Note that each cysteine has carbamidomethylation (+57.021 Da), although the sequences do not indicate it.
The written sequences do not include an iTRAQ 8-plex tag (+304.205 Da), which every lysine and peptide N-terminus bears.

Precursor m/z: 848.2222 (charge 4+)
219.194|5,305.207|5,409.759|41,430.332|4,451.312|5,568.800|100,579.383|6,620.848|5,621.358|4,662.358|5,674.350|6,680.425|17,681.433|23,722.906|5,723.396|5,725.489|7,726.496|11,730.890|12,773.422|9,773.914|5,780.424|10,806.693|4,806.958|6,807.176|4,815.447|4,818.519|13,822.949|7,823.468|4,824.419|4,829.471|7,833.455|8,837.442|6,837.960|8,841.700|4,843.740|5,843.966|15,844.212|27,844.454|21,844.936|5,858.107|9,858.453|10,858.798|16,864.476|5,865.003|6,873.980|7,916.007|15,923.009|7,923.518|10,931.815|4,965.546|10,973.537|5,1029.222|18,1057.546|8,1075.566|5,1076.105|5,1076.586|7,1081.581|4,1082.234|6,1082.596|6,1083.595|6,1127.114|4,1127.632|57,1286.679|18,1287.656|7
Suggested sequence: NAFDRIDPNIVSVVTGFIGHDPNKR (fairly confident, 90%)
Chemical formula: C137[13C]14H241N43[15N]2O43
Monoisotopic mass: 3388.8465 Da
Error: +3.9 ppm
Share of listed intensity explained: 56%
Backbone bonds with an ion: 10 of 24
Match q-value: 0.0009
Protein: Aspartate kinase (A0A172E6T9)
Organism: Phaeodactylum tricornutum
Observed mass: 3388.860 Da
Matched peaks:
y4²⁺: 409.759
b7²⁺: 568.800
y8²⁺: 620.848
b9²⁺: 674.350
y10²⁺: 722.906
b10²⁺: 730.890
y11²⁺: 773.422
b11²⁺: 780.424
y4: 818.519
y12²⁺: 822.949
precursor-NH3⁴⁺: 843.966
precursor-NH3⁴⁺ isotope: 844.212
b21³⁺: 858.107
b13-H2O²⁺: 864.476
y14²⁺: 916.007
b14²⁺: 923.009
b14²⁺ isotope: 923.518
y15²⁺: 965.546
b15²⁺: 973.537
b17²⁺: 1075.566
y7: 1127.632
b21²⁺: 1286.679

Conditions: Species: Phaeodactylum tricornutum. The sample: material: cells. The peptides come from proteins digested with trypsin. The spectra were recorded on LTQ Orbitrap Velos.